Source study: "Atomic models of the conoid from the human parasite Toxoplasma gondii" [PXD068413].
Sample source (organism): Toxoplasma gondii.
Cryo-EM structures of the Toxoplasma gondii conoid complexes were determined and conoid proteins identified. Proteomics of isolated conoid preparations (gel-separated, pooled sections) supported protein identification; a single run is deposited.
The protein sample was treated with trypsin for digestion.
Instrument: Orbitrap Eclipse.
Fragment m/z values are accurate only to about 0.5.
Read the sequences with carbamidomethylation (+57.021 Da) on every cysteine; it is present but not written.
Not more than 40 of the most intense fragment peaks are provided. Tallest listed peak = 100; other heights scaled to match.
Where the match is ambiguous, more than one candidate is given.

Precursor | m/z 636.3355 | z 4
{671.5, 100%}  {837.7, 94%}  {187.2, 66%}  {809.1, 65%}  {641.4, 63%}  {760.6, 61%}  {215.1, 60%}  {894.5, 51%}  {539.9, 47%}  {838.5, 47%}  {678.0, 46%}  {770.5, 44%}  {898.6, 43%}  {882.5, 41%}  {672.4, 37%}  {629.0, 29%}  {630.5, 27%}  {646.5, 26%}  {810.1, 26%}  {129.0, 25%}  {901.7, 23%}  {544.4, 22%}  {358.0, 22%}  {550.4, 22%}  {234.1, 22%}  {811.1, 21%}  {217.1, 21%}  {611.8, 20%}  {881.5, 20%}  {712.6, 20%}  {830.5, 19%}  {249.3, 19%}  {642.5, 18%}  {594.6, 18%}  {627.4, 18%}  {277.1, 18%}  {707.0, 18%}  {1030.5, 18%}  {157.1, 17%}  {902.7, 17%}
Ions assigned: 544.4: y6 | 641.4: y7 | 630.5: y13²⁺ | 760.6: y15²⁺ | 809.1: y16²⁺ | 539.9: y16³⁺ | 837.7: y17²⁺ | 678.0: y20³⁺ | 707.0: y21³⁺ | 215.1: b2 | 157.1: y1-H2O | 187.2: a2
Ranking:
- TLIPSPFLGPPYSSVAHHPPGGTGR - very likely, 90%
Modifications: none
Chemical formula: C117H176N32O32
Calculated monoisotopic mass: 2541.3128 Da
Explained intensity: 42%
Bonds covered: 9 of 24
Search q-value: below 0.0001
From protein: non-specific serine/threonine protein kinase (TGME49_289050, S8EWT9)
Organism: Toxoplasma gondii
Observed mass: 2541.313 Da
Order not fixed by the main ion series: T1-L2, I3-P4, P6-L8, P11-Y12, S13-H18, P20-R25